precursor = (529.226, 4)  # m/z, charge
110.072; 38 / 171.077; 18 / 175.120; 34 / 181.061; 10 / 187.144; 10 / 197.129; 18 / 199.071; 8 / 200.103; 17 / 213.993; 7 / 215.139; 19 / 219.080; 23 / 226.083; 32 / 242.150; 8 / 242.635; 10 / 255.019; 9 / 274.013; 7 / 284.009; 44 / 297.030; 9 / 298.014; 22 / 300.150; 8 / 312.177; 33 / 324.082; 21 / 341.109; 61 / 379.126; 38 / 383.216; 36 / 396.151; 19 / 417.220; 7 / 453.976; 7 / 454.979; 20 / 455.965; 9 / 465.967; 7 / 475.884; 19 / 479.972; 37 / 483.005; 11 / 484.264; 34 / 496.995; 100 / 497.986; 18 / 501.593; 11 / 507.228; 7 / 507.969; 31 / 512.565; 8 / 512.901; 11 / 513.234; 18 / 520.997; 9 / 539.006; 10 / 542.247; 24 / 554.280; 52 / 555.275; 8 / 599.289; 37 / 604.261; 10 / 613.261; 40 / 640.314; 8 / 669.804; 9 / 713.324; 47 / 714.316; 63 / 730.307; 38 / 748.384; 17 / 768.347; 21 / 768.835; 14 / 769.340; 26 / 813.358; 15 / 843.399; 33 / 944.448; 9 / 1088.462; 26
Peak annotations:
175.12 → y(1)
312.18 → y(2)
383.22 → y(3)
484.26 → y(4)
242.64 → y(4)++
599.29 → y(5)
300.15 → y(5)++
714.32 → y(6)
1088.46 → y(10)
613.26 → y(11)++
669.80 → y(12)++
713.32 → y(13)++
475.88 → y(13)+++
542.25 → y(15)+++
604.26 → y(11)-H2O++
768.35 → y(14)-H2O++
768.84 → y(14)-NH3++
226.08 → b(2)-H2O
341.11 → b(3)-H2O
200.10 → int(AQ)
110.07 → immonium H
769.34 → y(14)-NH3++ 13C
Proposed peptide: ENDMAQSLHSDTADDTAHR
Confidence: almost certain
Mods: none
Molecular formula: C82H128N28O36S
Source protein: NUAK family SNF1-like kinase 2 (NUAK2, Q9H093)
Residues: 380-398
Neutral mass: 2112.875 Da
Stretches of unproven order: E1-M4, A5-Q6, S10-A13

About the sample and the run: Sample: Homo sapiens. Protease for the digest: trypsin. The spectra were recorded with HCD fragmentation.